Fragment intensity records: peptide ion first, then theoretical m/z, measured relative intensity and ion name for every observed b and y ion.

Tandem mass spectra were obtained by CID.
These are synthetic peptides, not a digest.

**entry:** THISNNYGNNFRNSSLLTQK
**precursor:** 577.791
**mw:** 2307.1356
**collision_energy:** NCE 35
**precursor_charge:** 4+
# Ion m/z|Abundance|label
220.119|8|b4^2
239.114|89|b2
245.155|105|y4^2
275.171|27|y2
277.140|58|b5^2
301.697|152|y5^2
334.162|591|b6^2
345.213|73|y6^2
349.537|7|y9^3
352.198|47|b3
376.219|350|y3
398.559|606|y10^3
415.693|2678|b7^2
436.574|167|y11^3
439.230|30|b4
444.204|270|b8^2
445.751|88|y8^2
473.557|61|b12^3
474.588|115|y12^3
489.303|711|y4
493.595|525|y13^3
501.225|201|b9^2
511.571|105|b13^3
523.801|222|y9^2
547.950|573|y14^3
553.273|248|b5
558.247|534|b10^2
569.593|5244|b15^3
597.336|341|y10^2
602.387|487|y5
607.287|90|b16^3
623.978|107|y16^3
631.781|79|b11^2
644.982|231|b17^3
654.357|529|y11^2
667.316|1578|b6
689.419|205|y6
690.684|59|y18^3
709.832|84|b12^2
711.378|681|y12^2
721.351|80|b19^3
736.370|33|y19^3
739.889|10000|y13^2
766.853|82|b13^2
776.451|57|y7
810.369|232|b14^2
821.421|941|y14^2
830.379|214|b7
887.401|49|b8
890.494|37|y8
910.427|207|b16^2
935.464|5|y16^2
966.969|32|b17^2
1001.444|7|b9

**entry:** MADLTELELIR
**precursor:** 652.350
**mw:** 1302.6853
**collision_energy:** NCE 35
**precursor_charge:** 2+
# Ion m/z|Abundance|label
203.085|27|b2
288.203|2009|y2
318.112|33|b3
322.211|69|y5^2
401.287|2915|y3
431.196|72|b4
437.256|180|y7^2
530.330|10000|y4
532.244|625|b5
551.311|404|y9^2
586.830|5605|y10^2
643.414|9341|y5
772.456|1464|y6
774.370|346|b7
873.504|587|y7
903.413|1337|b8
986.588|131|y8
1016.497|1313|b9
1101.615|24|y9
1129.581|1157|b10
1172.652|310|y10

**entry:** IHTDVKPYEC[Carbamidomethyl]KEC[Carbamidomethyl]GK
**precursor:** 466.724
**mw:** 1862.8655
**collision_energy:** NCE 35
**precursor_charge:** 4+
# Ion m/z|Abundance|label
147.113|16|y1
204.134|33|y2
232.134|6|b6^3
234.116|411|b4^2
247.107|5|y4^2
251.150|1825|b2
261.116|96|y6^3
264.485|1|b7^3
283.650|2|b5^2
304.130|4|y7^3
311.155|27|y5^2
347.698|39|b6^2
352.198|110|b3
358.485|7|y8^3
364.165|231|y3
391.170|2015|y6^2
396.224|16|b7^2
415.197|12|b10^3
433.534|228|y10^3
467.225|6|b4
493.208|181|y4
504.899|123|y12^3
537.223|176|y8^2
542.277|367|b9^2
554.253|31|b13^3
566.293|387|b5
573.261|99|b14^3
585.750|10000|y9^2
621.302|61|y5
622.292|95|b10^2
649.797|267|y10^2
686.340|29|b11^2
694.388|70|b6
699.331|74|y11^2
781.333|92|y6
791.441|6|b7
807.369|41|y13^2
859.387|2|b14^2
910.376|108|y7
1073.439|10|y8
1083.547|5|b9
1170.492|2|y9

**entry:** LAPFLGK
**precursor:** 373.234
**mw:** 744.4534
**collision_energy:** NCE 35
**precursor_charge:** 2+
# Ion m/z|Abundance|label
147.113|166|y1
185.128|3340|b2
204.134|100|y2
232.647|19|y4^2
281.173|3118|y5^2
282.181|134|b3
317.218|90|y3
429.250|55|b4
464.287|96|y4
542.334|99|b5
561.340|10000|y5
599.355|24|b6
632.377|145|y6

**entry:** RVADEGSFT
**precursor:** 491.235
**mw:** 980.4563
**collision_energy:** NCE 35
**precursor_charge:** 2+
# Ion m/z|Abundance|label
256.177|119|b2
267.134|3784|y2
286.145|53|b5^2
314.656|9|b6^2
327.214|569|b3
354.166|202|y3
358.172|210|b7^2
411.187|421|y4
431.706|3943|b8^2
442.241|1155|b4
540.230|608|y5
571.283|1003|b5
628.305|791|b6
655.257|473|y6
715.337|8262|b7
726.294|171|y7
862.405|10000|b8

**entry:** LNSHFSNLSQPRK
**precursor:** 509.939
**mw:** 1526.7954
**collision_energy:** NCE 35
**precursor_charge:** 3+
# Ion m/z|Abundance|label
147.113|48|y1
228.134|862|b2
264.666|43|y4^2
303.214|70|y2
308.182|595|y5^2
315.166|217|b3
364.724|483|y6^2
400.267|2786|y3
421.746|111|y7^2
452.225|299|b4
457.230|443|b8^2
465.262|1039|y8^2
500.746|967|b9^2
528.325|1199|y4
538.796|1281|y9^2
564.775|139|b10^2
599.294|325|b5
607.325|3096|y10^2
613.302|36|b11^2
615.357|2238|y5
650.841|10000|y11^2
686.326|260|b6
691.352|715|b12^2
707.863|2937|y12^2
728.441|238|y6
800.369|798|b7
842.484|65|y7
913.453|372|b8
929.516|167|y8
1000.485|136|b9
1076.585|96|y9
1128.543|43|b10

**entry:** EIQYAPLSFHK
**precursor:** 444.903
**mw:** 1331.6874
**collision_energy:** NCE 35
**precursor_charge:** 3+
# Ion m/z|Abundance|label
147.113|95|y1
216.124|52|y3^2
243.134|293|b2
259.640|103|y4^2
284.172|40|y2
316.182|74|y5^2
364.708|6206|y6^2
371.193|157|b3
400.227|3843|y7^2
431.240|169|y3
481.758|10000|y8^2
518.272|141|y4
534.256|54|b4
545.788|2334|y9^2
593.798|22|b10^2
605.293|48|b5
631.356|21|y5
702.346|80|b6
728.409|169|y6
799.446|10|y7

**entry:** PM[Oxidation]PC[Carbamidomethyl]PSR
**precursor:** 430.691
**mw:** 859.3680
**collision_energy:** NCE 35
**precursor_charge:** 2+
# Ion m/z|Abundance|label
175.119|1498|y1
245.095|5571|b2
260.121|479|y4^2
262.151|547|y2
308.647|1272|y5^2
342.148|401|b3
359.204|763|y3
382.165|1440|y6^2
502.179|302|b4
519.234|646|y4
599.232|1337|b5
616.287|10000|y5
686.264|338|b6
763.323|364|y6

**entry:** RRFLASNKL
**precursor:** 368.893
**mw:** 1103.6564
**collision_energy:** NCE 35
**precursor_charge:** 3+
# Ion m/z|Abundance|label
132.102|906|y1
157.108|158|b2^2
230.643|208|b3^2
260.197|182|y2
266.658|28|y5^2
287.185|206|b4^2
313.210|669|b2
322.703|762|b5^2
366.219|28|b6^2
396.734|20|y7^2
423.241|3330|b7^2
460.278|26|b3
461.272|191|y4
474.785|37|y8^2
487.288|10000|b8^2
532.309|160|y5
573.362|9|b4
644.399|31|b5
645.393|34|y6
731.431|12|b6
792.461|16|y7
845.474|10|b7

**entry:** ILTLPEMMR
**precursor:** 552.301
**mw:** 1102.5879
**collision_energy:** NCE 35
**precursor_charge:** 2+
# Ion m/z|Abundance|label
175.119|294|y1
227.175|2488|b2
283.625|123|y4^2
306.159|1544|y2
328.223|1345|b3
332.151|440|y5^2
388.693|264|y6^2
437.200|453|y3
439.217|750|y7^2
441.307|1720|b4
495.759|822|y8^2
538.360|668|b5
566.242|137|y4
663.295|8340|y5
667.403|237|b6
776.379|1476|y6
798.443|141|b7
877.427|10000|y7
929.483|393|b8
990.511|292|y8